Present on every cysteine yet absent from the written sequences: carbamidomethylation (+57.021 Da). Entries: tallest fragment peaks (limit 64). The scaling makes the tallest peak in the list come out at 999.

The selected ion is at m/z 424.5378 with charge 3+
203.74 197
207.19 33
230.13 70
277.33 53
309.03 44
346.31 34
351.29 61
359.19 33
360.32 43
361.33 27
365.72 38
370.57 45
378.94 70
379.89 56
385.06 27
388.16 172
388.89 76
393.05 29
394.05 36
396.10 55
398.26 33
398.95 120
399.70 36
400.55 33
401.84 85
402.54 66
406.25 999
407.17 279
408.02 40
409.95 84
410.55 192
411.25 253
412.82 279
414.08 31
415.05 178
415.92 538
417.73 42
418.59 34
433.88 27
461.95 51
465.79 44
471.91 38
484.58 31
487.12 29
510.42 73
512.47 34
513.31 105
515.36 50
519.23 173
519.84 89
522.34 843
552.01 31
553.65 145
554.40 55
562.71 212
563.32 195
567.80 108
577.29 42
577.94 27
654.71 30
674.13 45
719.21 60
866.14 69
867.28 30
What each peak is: y3(2+) at 203.74; a2 at 207.19; y3-H2O at 388.16; y3 at 406.25; y3 13C at 407.17; b4 at 487.12; y8(2+) at 519.23; y9(2+) at 562.71; b6 at 719.21
Peptide: FSDHMTFPQR(+6.02) (0.99)
Modifications: a heavy SILAC label on R10 | Calculated monoisotopic mass: 1270.5860 Da | Precursor mass error: +4.4 ppm | Share of listed intensity explained: 30% | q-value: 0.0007 | Observed mass: 1270.592 Da

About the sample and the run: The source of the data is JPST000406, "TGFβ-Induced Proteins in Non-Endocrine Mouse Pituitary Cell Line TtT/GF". Source species: Mus musculus. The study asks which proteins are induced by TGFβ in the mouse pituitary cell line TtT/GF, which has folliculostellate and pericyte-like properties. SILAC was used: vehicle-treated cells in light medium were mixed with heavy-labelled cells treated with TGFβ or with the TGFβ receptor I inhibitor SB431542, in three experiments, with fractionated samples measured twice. Conditions of this sample: strain: TtT/GF; material: cultured cells; silac mix: vehicle (light) and SB431542 TGFβ receptor I inhibitor (heavy); fraction: fraction 14. The protease here was trypsin. The instrument in this experiment was LTQ Orbitrap. Fragments were measured at unit resolution, so match them within 0.5 m/z.